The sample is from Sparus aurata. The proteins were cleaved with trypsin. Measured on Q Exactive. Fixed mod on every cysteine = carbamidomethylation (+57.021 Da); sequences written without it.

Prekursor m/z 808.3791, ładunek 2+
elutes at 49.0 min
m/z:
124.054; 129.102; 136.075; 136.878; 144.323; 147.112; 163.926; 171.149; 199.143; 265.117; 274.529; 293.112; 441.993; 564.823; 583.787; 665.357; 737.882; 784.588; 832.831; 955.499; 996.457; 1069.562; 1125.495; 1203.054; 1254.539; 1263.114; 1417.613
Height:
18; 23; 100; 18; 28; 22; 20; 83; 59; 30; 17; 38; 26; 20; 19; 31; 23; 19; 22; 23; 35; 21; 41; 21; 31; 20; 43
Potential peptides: {"VVYEEDSEYQNIK": "99%"}
Molecular formula: C71H106N16O27
Error: +1.4 ppm
Explained intensity: 63%
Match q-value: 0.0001
Protein's organism: Sparus aurata
Measured neutral mass: 1614.744 Da
Stretches of unproven order: D6-E8, Y9-I12
Ions assigned: 129.102 y1-H2O | 136.075 immonium Y | 147.112 y1 | 171.149 a2 | 199.143 b2 | 265.117 int(YE-CO) | 293.112 int(YE) | 665.357 y5 | 996.457 y8 | 1125.495 y9 | 1254.539 y10 | 1417.613 y11